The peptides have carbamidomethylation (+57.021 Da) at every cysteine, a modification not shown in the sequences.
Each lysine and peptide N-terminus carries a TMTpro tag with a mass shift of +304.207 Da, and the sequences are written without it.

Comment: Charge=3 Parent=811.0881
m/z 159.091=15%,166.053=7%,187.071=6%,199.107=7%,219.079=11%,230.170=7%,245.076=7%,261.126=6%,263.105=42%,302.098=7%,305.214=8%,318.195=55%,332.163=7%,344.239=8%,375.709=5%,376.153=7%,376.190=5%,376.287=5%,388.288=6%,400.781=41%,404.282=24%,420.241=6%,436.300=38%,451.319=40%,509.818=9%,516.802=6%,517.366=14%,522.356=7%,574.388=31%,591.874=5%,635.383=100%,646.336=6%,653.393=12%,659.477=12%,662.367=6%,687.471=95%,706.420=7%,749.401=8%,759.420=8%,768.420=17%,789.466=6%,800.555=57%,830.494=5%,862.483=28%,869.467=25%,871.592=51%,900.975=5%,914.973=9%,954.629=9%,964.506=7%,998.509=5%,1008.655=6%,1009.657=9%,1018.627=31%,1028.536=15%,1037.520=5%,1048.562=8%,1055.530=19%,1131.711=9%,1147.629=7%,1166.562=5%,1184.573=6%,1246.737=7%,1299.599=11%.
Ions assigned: 159.091 is imm. W | 166.053 is y1 | 199.107 is y2-CH4SO | 263.105 is y2 | 305.214 is intact tag | 376.190 is y3 | 662.367 is b3 | 749.401 is b4 | 862.483 is b5 | 914.973 is b13++ | 964.506 is b14++ | 1028.536 is b15++ | 1048.562 is b6 | 1147.629 is b7
Leading candidate: LEDSLWVSLTDQHVQLPM(ox)
Chance of being right: 0.90
Mods: oxidation on M18
Molecular formula: C102[13C]7H172N24[15N]2O34S
Theoretical neutral mass: 2430.2426 Da
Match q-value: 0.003
Protein: 3-ketoacyl-CoA thiolase, mitochondrial (ACAA2, P42765)
Location: 144-161

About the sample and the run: Taxon: Homo sapiens. Digestion enzyme: trypsin. Instrument: Orbitrap Fusion Lumos (fragmentation by HCD).